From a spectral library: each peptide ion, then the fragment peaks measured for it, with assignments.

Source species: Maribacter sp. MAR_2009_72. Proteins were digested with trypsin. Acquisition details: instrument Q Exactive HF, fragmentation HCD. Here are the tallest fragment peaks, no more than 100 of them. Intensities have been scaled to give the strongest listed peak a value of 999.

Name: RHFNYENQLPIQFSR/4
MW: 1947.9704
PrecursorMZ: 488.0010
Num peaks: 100
136.076 275 imm. Y
143.118 75
147.113 135
157.133 35
159.077 29
159.113 339
169.134 146
170.060 63
171.113 160
175.119 145 y(1)
183.149 158
185.165 32
186.087 62
186.124 48
187.071 45
187.109 68
200.140 35
201.123 34
204.135 103
211.144 59
212.102 32
213.378 33
215.139 41
217.135 46
226.082 101
226.119 29
228.134 45
229.118 39
233.165 114
239.175 44
240.135 33
242.150 34
243.110 66
245.127 47 y(2)-NH3
260.137 29 y(4)-H2O++
260.197 43
261.158 82
262.151 33 y(2)
278.143 87 b(4)++
284.197 168
293.113 33
294.168 80 b(2)
301.113 65
303.206 34
314.182 32
318.184 31
339.203 85 internal QLP
342.179 43
345.678 85
346.689 45
349.151 35
359.676 141 b(5)++
360.224 67
369.151 60
374.214 97 y(6)++
409.220 134 y(3)
410.196 69
415.220 132
424.195 201 b(6)++
441.238 87 b(3)
461.251 51
472.706 65 b(7)-NH3++
481.218 306 b(7)++
489.730 223
506.262 34
507.301 62
519.269 43 y(4)-H2O
520.254 66 y(4)-NH3
536.735 104 b(8)-NH3++
537.282 286 y(4)
545.229 79
545.316 501
545.743 143
546.305 74
555.280 183 b(4)
556.276 58
561.828 39
576.289 49
588.292 63
606.365 76
622.360 44
638.351 39
650.361 134 y(5)
664.341 42
690.347 41 a(5)
692.373 730
705.442 105
706.434 52
718.338 96 b(5)
730.389 62 y(6)-NH3
732.378 76
747.415 999 y(6)
788.464 33
805.459 114
819.386 31 a(6)
847.385 209 b(6)
853.450 28
862.482 544
961.429 142 b(7)
1089.478 41 b(8)
Confidence: confident